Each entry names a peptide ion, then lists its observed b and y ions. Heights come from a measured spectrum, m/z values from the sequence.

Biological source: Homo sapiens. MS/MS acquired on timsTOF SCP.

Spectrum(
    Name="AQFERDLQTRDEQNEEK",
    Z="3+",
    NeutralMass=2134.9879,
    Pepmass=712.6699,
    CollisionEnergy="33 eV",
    moz=np.array([276.155,632.315,695.334,745.355,866.406,930.927,995.448,1047.470]),
    y=np.array([96,100,93,17,94,61,49,26]),
    annotation=["y2","b5","y11++","b12++","b14++","b15++","b16++","y8"]
)

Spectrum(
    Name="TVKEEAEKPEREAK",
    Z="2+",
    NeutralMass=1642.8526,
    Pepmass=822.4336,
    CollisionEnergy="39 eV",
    moz=np.array([458.261,503.294,587.304,729.389,787.383,986.527]),
    y=np.array([66,64,100,75,95,45]),
    annotation=["b4","y4","b5","y6","b7","y8"]
)

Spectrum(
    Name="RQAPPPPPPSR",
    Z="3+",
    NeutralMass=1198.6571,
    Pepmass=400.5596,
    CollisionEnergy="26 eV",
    moz=np.array([227.132,275.658,285.167,325.685,359.204,374.211,453.257,456.257,522.285,550.310,650.362,747.415,915.505]),
    y=np.array([3,6,14,5,16,26,100,3,11,2,62,26,3]),
    annotation=["b4++","b5++","b2","y6++","y3","y7++","b4","y4","y10++","b5","y6","y7","y9"]
)